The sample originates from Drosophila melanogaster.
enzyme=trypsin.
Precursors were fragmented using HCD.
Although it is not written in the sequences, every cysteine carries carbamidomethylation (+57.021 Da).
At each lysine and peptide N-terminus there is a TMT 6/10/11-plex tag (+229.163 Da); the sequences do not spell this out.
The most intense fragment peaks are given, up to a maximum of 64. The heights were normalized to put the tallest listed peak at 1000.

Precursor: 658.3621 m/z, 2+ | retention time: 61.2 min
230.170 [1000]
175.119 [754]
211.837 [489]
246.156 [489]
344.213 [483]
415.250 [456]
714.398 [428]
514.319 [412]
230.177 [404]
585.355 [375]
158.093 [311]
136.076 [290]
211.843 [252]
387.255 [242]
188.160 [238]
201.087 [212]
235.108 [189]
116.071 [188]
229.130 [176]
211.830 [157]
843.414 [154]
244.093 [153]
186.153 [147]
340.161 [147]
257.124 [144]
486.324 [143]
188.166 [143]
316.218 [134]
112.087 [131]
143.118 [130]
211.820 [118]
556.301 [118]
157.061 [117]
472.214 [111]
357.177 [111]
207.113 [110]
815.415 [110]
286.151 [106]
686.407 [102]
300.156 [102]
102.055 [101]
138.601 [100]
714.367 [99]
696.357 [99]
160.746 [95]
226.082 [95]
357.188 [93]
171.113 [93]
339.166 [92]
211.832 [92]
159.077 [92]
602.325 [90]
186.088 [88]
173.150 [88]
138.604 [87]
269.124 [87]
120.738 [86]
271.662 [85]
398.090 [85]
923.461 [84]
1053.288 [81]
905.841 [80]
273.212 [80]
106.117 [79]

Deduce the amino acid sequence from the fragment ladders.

In neutral form, the 2+ precursor at m/z 658.3621 has a mass of 1314.710 Da.

y ions in order from the C-terminus, measured from water plus a proton (19.018):
y1 175.119: +156.101 = R
y2 246.156: +71.037 = A
y? 602.325: +356.169 = a gap, left open
Taking the last y ion from MH+ leaves 713.39 = a gap, left open

b ions read from the N-terminal end; the starting point is a proton (1.007):
b1 344.213: +343.206 = N with the terminal +229.16
b2 415.250: +71.037 = A
b3 514.319: +99.069 = V
b4 585.355: +71.036 = A
b5 714.398: +129.043 = E

The steps fix NAVAE<356.169>AR, where a mass stands for residues that they leave open.

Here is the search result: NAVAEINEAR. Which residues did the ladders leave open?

Gap 356.169 -> INE (356.170)
Whole peptide: calculated 1314.709 Da, measured 1314.710.

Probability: 99%
Fragment annotation: 230.170: tag ion | 175.119: y_1 | 246.156: y_2 | 344.213: b_1 | 415.250: b_2 | 714.398: b_5 | 514.319: b_3 | 585.355: b_4 | 158.093: y_1-NH3 | 387.255: a_2 | 229.130: y_2-NH3 | 486.324: a_3 | 316.218: a_1 | 112.087: imm. R-NH3 | 472.214: y_4-NH3 | 357.177: EIN internal | 686.407: a_5 | 300.156: VAE internal | 102.055: imm. E | 357.188: y_3-H2O | 339.166: EIN-H2O internal | 602.325: y_5